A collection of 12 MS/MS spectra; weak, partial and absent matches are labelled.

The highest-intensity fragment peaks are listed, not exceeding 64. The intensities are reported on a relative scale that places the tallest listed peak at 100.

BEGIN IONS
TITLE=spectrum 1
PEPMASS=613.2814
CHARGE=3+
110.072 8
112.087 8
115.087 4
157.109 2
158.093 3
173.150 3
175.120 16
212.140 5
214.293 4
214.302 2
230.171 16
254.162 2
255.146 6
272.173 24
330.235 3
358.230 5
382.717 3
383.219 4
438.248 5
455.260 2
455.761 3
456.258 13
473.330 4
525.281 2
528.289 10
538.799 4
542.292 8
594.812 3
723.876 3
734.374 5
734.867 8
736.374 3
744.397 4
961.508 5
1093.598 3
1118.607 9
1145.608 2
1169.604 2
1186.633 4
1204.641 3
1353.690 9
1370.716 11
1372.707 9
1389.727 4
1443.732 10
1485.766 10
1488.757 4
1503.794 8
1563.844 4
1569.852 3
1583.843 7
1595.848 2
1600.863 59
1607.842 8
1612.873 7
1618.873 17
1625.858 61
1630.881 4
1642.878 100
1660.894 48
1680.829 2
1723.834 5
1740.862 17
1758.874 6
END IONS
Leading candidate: [TMT6plex]-QYSRQS[Phospho]RS[Phospho]PSPR
Estimated probability: 0.60
Next best: [TMT6plex]-QYSRQS[Phospho]RSPS[Phospho]PR (prob. 0.10); [TMT6plex]-QYS[Phospho]RQSRS[Phospho]PSPR (prob. 0.10); [TMT6plex]-QYSRQSRS[Phospho]PS[Phospho]PR (prob. 0.05); other (prob. 0.15)
Positional isomers that this scan does not fully resolve.
Marked peaks under the best match: {"y2": 272.173, "tag ion": 230.171, "y1": 175.120, "y4": 456.258, "immonium R-NH3": 112.087, "y2-NH3": 255.146, "y4-H2O": 438.248, "b6-H3PO4": 961.508, "b1": 358.230, "y1-NH3": 158.093, "b4++": 382.717, "a1": 330.235, "y2-H2O": 254.162, "y1-H2O": 157.109, "y5-H3PO4": 525.281}

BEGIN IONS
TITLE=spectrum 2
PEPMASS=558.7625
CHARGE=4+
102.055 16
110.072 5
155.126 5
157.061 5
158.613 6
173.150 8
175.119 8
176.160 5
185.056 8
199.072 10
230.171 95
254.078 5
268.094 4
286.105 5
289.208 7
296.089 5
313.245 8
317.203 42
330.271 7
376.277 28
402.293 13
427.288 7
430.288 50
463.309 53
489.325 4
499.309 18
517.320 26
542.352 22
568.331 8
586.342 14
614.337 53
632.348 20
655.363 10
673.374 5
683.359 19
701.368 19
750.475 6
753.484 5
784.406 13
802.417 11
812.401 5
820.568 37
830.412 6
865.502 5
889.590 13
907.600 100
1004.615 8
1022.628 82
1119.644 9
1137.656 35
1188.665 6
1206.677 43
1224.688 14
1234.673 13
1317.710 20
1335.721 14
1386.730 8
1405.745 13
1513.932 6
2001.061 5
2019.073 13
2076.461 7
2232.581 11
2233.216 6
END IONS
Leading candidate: [TMT6plex]-SLSDS[Phospho]ESDDS[Phospho]K[TMT6plex]SK[TMT6plex]
Estimated probability: 0.60
Next best: [TMT6plex]-SLSDS[Phospho]ES[Phospho]DDSK[TMT6plex]SK[TMT6plex] (prob. 0.30); [TMT6plex]-SLSDSES[Phospho]DDS[Phospho]K[TMT6plex]SK[TMT6plex] (prob. 0.10)
Positional isomers that this scan does not fully resolve.
Marked peaks under the best match: {"tag ion": 230.171, "b4-H2O": 614.337, "y2": 463.309, "b2": 430.288, "y7-H3PO4": 1206.677, "b1": 317.203, "y3": 820.568, "y1": 376.277, "b3": 517.320, "b4": 632.348, "b5-H3PO4": 701.368, "b3-H2O": 499.309, "immonium E": 102.055, "y8-H3PO4": 1335.721, "y4-H3PO4": 889.590, "a2": 402.293, "y6-H3PO4": 1119.644, "y5-H3PO4": 1004.615, "a1": 289.208, "b6-H3PO4": 830.412, "a3": 489.325}

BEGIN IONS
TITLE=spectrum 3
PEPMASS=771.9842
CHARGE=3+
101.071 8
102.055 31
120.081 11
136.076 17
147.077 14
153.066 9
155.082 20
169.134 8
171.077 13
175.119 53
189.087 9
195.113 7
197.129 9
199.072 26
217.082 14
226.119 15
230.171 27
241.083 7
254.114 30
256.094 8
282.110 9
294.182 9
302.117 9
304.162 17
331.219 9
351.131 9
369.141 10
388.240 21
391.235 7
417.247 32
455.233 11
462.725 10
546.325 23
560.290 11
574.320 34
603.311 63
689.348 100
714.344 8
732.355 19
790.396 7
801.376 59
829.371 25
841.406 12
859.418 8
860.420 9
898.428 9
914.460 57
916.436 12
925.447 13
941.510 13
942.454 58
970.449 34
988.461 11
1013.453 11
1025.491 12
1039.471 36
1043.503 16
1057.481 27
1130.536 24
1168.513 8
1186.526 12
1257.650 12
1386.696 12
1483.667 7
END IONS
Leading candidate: [TMT6plex]-TGWDTS[Phospho]ESELS[Phospho]EGELER
Estimated probability: 0.95
Precursor mass error: +0.8 ppm
Stretches of unproven order: S6-S11, G13-E14
Marked peaks: {"b4": 689.348, "y5": 603.311, "y7-H3PO4": 801.376, "y8-H3PO4": 914.460, "y1": 175.119, "b3": 574.320, "y3": 417.247, "immonium E": 102.055, "tag ion": 230.171, "DT-H2O internal": 199.072, "y10-H3PO4": 1130.536, "a3": 546.325, "b2": 388.240, "y6": 732.355, "y2": 304.162, "y9-H3PO4": 1043.503, "DT internal": 217.082, "b7-H3PO4": 988.461, "b1": 331.219, "DT-CO internal": 189.087, "y6-H2O": 714.344, "b6-H3PO4": 859.418, "b5": 790.396}

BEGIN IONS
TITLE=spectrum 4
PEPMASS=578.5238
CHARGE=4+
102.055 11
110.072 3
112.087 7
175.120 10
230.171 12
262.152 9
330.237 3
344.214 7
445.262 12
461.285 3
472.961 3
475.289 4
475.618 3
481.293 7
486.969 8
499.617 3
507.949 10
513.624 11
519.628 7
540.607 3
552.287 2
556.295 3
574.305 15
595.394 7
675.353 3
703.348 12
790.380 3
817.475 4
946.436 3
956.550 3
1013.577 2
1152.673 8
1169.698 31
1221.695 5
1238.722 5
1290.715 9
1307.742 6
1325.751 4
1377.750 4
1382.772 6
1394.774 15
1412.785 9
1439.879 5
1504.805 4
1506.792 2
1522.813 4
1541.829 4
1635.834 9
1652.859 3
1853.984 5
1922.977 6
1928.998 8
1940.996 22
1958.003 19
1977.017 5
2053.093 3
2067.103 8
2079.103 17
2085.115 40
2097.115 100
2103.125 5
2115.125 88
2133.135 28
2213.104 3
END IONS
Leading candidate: [TMT6plex]-NTEESSS[Phospho]PVRK[TMT6plex]ES[Phospho]SR
Estimated probability: 0.75
Next best: [TMT6plex]-NTEESS[Phospho]SPVRK[TMT6plex]ES[Phospho]SR (prob. 0.20)
Positional isomers that this scan does not fully resolve.
Marked peaks under the best match: {"y8-H3PO4": 1169.698, "b3": 574.305, "b2": 445.262, "tag ion": 230.171, "b4": 703.348, "immonium E": 102.055, "y1": 175.120, "y2": 262.152, "b1": 344.214, "immonium R-NH3": 112.087, "y5-H3PO4": 817.475, "b7-H3PO4": 946.436, "a4": 675.353, "b3-H2O": 556.295, "b5": 790.380}

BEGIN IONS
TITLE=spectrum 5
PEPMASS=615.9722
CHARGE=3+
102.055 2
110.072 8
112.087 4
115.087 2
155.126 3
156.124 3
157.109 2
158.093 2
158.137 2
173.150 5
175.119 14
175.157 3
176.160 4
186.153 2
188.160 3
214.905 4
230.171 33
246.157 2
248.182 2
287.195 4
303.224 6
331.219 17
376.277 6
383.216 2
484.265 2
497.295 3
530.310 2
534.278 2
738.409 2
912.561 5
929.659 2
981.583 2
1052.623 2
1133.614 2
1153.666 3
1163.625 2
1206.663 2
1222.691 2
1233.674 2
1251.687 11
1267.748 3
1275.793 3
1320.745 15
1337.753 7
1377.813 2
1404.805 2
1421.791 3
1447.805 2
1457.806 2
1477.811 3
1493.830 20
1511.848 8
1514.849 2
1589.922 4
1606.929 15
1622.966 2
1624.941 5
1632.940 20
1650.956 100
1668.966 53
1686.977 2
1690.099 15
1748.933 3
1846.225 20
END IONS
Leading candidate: [TMT6plex]-TPS[Phospho]TAS[Phospho]AK[TMT6plex]THAR
Estimated probability: 0.70
Next best: [TMT6plex]-T[Phospho]PSTAS[Phospho]AK[TMT6plex]THAR (prob. 0.10); other (prob. 0.20)
Positional isomers that this scan does not fully resolve.
Marked peaks under the best match: {"tag ion": 230.171, "b1": 331.219, "y1": 175.119, "immonium H": 110.072, "a1": 303.224, "y6": 912.561, "immonium R-NH3": 112.087, "y9-H3PO4": 1153.666, "b3-H3PO4": 497.295, "y7-H3PO4": 981.583, "y1-NH3": 158.093, "y8-H3PO4": 1052.623, "y4": 484.265, "y1-H2O": 157.109, "y3": 383.216, "y2": 246.157}

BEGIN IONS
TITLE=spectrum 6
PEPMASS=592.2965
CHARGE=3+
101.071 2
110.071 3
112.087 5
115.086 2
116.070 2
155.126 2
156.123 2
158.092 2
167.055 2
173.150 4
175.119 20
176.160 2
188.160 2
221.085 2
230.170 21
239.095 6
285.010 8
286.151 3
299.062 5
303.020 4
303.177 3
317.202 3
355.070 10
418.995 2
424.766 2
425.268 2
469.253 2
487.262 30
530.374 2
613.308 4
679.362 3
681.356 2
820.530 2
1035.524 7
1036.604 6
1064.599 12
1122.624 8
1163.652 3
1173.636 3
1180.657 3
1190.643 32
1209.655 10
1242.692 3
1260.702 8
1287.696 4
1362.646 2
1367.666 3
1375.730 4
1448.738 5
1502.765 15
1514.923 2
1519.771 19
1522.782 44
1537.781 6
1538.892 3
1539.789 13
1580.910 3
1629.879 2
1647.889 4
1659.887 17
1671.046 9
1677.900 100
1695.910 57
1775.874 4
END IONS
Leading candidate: [TMT6plex]-SSSK[TMT6plex]SEGS[Phospho]PSQR
Estimated probability: 0.99
Precursor mass error: +0.7 ppm
Stretches of unproven order: S2-K4, S5-E6, G7-S8, P9-S10
Marked peaks: {"b8-H3PO4": 1190.643, "y4": 487.262, "tag ion": 230.170, "y1": 175.119, "b6": 1064.599, "a6": 1036.604, "immonium R-NH3": 112.087, "y6-H3PO4": 613.308, "b9-H3PO4": 1287.696, "b1": 317.202, "y2": 303.177, "b9-H2O": 1367.666, "y2-NH3": 286.151, "y1-NH3": 158.092, "immonium Q": 101.071, "y4-H2O": 469.253, "b4++ iso1": 425.268, "b4++": 424.766}

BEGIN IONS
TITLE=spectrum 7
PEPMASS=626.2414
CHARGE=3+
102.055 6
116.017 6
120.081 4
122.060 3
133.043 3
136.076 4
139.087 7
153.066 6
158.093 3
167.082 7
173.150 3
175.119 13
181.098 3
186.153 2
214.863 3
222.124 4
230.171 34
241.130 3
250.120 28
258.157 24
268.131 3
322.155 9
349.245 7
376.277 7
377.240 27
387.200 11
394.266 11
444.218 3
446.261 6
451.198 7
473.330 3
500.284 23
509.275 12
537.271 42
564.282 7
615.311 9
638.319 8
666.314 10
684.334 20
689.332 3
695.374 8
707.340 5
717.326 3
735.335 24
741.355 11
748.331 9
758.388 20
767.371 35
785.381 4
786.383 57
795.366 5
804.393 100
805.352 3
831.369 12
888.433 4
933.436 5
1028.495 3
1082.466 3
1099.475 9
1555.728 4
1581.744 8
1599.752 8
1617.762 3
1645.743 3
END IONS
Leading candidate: [TMT6plex]-FC[Carbamidomethyl]ES[Phospho]PTS[Phospho]DLEM[Oxidation]R
Estimated probability: 0.95
Precursor mass error: -0.0 ppm
Stretches of unproven order: S4-D8
Marked peaks: {"b2": 537.271, "tag ion": 230.171, "b1": 377.240, "y2-CH4SO": 258.157, "b4-H3PO4": 735.335, "y4-CH4SO": 500.284, "y1": 175.119, "a2": 509.275, "y3-CH4SO": 387.200, "b3": 666.314, "y5-CH4SO": 615.311, "y2": 322.155, "y6-H3PO4": 748.331, "a3": 638.319, "y4": 564.282, "y3": 451.198, "a1": 349.245, "immonium E": 102.055, "y2-NH3++": 153.066, "b6-H3PO4": 933.436, "immonium F": 120.081, "y1-NH3": 158.093, "immonium C(cam)": 133.043}

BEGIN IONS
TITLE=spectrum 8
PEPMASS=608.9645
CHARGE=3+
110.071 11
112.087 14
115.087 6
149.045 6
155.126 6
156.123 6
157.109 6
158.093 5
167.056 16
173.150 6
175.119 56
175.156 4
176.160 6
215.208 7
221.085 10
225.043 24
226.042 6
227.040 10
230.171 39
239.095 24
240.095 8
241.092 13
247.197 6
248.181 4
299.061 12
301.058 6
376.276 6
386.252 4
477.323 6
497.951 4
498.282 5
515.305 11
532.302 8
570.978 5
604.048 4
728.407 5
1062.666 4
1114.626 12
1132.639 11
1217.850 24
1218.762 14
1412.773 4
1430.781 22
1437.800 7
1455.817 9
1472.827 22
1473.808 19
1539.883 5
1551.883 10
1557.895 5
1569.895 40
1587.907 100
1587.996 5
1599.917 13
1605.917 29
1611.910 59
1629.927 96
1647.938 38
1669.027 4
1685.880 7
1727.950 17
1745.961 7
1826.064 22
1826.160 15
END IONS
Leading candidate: [TMT6plex]-K[TMT6plex]GGSTSS[Phospho]S[Phospho]PSRR
Estimated probability: 0.10
Next best: [TMT6plex]-K[TMT6plex]GGS[Phospho]TSSS[Phospho]PSRR (prob. 0.10); [TMT6plex]-K[TMT6plex]GGSTS[Phospho]SS[Phospho]PSRR (prob. 0.10); [TMT6plex]-K[TMT6plex]GGST[Phospho]SSS[Phospho]PSRR (prob. 0.05); other (prob. 0.65)
Positional isomers that this scan does not fully resolve.
Marked peaks under the best match: {"y1": 175.119, "tag ion": 230.171, "immonium R-NH3": 112.087, "y4": 515.305, "y1-H2O": 157.109, "y1-NH3": 158.093, "y4-NH3": 498.282}

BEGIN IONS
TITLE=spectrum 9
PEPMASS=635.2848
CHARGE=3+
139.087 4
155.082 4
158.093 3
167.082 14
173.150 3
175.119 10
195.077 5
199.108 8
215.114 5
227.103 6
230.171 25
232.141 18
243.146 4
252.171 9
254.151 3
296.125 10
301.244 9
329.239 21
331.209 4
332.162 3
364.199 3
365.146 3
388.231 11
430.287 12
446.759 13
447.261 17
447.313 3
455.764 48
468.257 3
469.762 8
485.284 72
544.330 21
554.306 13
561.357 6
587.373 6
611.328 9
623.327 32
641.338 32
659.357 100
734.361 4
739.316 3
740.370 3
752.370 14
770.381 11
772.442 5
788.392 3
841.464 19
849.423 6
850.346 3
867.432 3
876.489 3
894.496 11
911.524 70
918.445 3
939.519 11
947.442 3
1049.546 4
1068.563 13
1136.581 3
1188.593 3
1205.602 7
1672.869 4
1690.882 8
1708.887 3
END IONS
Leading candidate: [TMT6plex]-VTNDIS[Phospho]PESS[Phospho]PGVGR
Estimated probability: 0.98
Precursor mass error: -0.1 ppm
Stretches of unproven order: S6-E8, S9-S10
Marked peaks: {"b4": 659.357, "y5": 485.284, "tag ion": 230.171, "b3": 544.330, "b1": 329.239, "b6-H3PO4": 841.464, "y2": 232.141, "y6-H3PO4": 554.306, "b2": 430.287, "y4": 388.231, "y8-H3PO4": 770.381, "y1": 175.119, "a1": 301.244, "PE-CO internal": 199.108, "PE internal": 227.103, "y2-NH3": 215.114, "b5": 772.442, "y3": 331.209, "y5++": 243.146, "PG internal": 155.082, "y1-NH3": 158.093, "y5-NH3": 468.257, "y9-H3PO4": 867.432, "PGV internal": 254.151, "y7": 739.316, "y8-H2O": 850.346}

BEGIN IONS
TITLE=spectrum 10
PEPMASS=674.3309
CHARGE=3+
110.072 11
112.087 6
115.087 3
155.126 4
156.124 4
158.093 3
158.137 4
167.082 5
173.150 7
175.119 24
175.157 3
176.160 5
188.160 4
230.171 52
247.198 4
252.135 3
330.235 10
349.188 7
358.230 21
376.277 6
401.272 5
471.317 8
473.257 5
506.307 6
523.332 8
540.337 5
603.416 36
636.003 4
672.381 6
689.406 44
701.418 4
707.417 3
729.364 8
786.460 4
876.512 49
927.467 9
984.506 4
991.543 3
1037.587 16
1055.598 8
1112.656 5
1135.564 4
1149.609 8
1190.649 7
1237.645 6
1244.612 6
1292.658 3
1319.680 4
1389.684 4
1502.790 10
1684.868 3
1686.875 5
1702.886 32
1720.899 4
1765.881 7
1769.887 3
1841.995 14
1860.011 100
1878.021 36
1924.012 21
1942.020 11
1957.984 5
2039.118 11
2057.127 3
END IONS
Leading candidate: [TMT6plex]-QLS[Phospho]M[Oxidation]SSADSADAK[TMT6plex]R
Estimated probability: 0.75
Next best: [TMT6plex]-QLSM[Oxidation]S[Phospho]SADSADAK[TMT6plex]R (prob. 0.25)
Positional isomers that this scan does not fully resolve.
Marked peaks under the best match: {"tag ion": 230.171, "y6": 876.512, "y3": 603.416, "y1": 175.119, "b1": 358.230, "a1": 330.235, "y9": 1149.609, "b2": 471.317, "immonium R-NH3": 112.087, "b3-H3PO4": 540.337, "y4-NH3": 701.418, "y11-CH4SO": 1319.680, "y1-NH3": 158.093, "y7": 991.543}

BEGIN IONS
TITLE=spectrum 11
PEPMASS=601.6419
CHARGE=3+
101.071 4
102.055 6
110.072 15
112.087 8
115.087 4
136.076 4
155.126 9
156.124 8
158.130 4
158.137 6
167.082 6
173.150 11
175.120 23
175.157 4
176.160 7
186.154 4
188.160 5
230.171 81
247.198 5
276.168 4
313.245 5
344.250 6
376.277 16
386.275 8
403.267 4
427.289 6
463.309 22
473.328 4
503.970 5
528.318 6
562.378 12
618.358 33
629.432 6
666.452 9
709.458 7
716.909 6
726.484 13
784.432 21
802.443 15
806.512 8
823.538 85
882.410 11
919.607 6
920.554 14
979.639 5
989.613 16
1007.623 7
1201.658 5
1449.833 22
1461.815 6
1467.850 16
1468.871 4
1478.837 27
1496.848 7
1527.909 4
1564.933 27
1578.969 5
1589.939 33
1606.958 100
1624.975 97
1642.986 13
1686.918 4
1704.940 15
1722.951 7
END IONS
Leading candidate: [TMT6plex]-RYS[Phospho]PS[Phospho]PPPK[TMT6plex]R
Estimated probability: 0.90
Next best: [TMT6plex]-RY[Phospho]S[Phospho]PSPPPK[TMT6plex]R (prob. 0.05)
Positional isomers that this scan does not fully resolve.
Precursor mass error: -0.5 ppm
Stretches of unproven order: Y2-S5, P8-K9
Marked peaks under the best match: {"y5": 823.538, "tag ion": 230.171, "b3-H3PO4": 618.358, "y1": 175.120, "y7-H3PO4": 989.613, "y4": 726.484, "b5-H3PO4": 882.410, "y5-NH3": 806.512, "immonium R-NH3": 112.087, "b1": 386.275, "y4-NH3": 709.458, "y3": 629.432, "immonium Y": 136.076}

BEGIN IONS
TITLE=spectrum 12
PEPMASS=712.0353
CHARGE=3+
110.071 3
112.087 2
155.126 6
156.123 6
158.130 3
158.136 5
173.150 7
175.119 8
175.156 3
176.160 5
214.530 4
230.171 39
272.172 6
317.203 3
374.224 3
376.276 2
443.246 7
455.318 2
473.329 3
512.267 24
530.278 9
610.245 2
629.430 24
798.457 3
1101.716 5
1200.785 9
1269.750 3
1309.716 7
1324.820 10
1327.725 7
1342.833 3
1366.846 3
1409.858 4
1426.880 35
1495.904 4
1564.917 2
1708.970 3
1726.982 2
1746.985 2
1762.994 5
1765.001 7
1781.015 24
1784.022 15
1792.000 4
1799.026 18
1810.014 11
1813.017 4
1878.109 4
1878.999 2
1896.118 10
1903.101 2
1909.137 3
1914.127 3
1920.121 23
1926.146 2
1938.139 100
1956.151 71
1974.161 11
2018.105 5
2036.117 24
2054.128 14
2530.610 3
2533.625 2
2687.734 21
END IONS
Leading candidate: [TMT6plex]-SGS[Phospho]S[Phospho]PEVK[TMT6plex]DK[TMT6plex]PR
Estimated probability: 0.99
Precursor mass error: -0.0 ppm
Stretches of unproven order: P5-E6, K8-D9
Marked peaks: {"tag ion": 230.171, "y8": 1426.880, "y3": 629.430, "y6": 1200.785, "y1": 175.119, "b3-H3PO4": 443.246, "y2": 272.172, "y5": 1101.716, "y8-NH3": 1409.858, "y9-H3PO4": 1495.904, "b2": 374.224, "b1": 317.203, "immonium R-NH3": 112.087, "b4-H3PO4": 610.245}

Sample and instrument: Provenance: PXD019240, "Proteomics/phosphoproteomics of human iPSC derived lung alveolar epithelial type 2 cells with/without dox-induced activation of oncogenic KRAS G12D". The sample was prepared from Homo sapiens. Digested with trypsin. The instrument was Q Exactive HF-X. The peak lists were processed by MaxQuant, which moves fragments of known charge to their 1+ m/z.